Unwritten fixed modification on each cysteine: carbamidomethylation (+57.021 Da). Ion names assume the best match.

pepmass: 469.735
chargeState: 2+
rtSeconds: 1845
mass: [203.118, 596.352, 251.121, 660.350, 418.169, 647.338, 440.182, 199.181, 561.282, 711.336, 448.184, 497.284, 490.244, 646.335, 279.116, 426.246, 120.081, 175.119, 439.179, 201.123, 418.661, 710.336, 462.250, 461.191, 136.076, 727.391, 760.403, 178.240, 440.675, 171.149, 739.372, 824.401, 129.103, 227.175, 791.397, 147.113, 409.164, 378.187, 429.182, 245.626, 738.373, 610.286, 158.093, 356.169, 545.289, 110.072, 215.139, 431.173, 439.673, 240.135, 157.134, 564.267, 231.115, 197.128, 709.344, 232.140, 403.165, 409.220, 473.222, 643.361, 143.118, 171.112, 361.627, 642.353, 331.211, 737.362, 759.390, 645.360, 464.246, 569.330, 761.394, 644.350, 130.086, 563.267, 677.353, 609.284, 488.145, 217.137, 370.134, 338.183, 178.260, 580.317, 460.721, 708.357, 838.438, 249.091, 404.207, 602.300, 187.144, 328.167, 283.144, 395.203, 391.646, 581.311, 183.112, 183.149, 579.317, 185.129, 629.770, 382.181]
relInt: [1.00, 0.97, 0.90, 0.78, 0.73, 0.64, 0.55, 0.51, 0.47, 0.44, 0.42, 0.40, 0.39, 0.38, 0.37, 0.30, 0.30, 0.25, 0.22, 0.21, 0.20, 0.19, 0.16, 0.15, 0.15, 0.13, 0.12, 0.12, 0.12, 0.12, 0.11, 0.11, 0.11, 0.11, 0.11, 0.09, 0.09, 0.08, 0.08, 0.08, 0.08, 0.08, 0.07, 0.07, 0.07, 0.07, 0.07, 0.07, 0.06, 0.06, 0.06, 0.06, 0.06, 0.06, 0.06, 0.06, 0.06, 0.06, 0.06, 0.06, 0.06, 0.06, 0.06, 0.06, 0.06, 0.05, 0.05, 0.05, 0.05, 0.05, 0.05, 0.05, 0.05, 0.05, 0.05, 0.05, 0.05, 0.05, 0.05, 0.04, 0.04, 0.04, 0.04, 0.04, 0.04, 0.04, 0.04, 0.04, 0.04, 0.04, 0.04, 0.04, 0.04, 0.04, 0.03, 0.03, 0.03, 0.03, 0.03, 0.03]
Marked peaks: 120.081: immonium F, 158.093: y1-NH3, 175.119: y1, 245.626: y4^2+, 251.121: a2, 279.116: b2, 378.187: b3, 426.246: y4-CH4SO, 473.222: y4-NH3, 490.244: y4, 497.284: y5-CH4SO, 561.282: y5, 596.352: y6-CH4SO, 660.350: y6, 727.391: y7-CH4SO, 791.397: y7
First choice: FMVAPM[Oxidation]AR
Probability: 99%
Molecular formula: C41H67N11O10S2
Explained intensity: 36%
Bond coverage: 5 of 7

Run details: This sample is of Moorella thermoacetica ATCC 39073 origin. The sample: strain: ATCC 39073. Proteins were cut into peptides with trypsin. Precursors were fragmented using HCD; instrument: Orbitrap Fusion Lumos.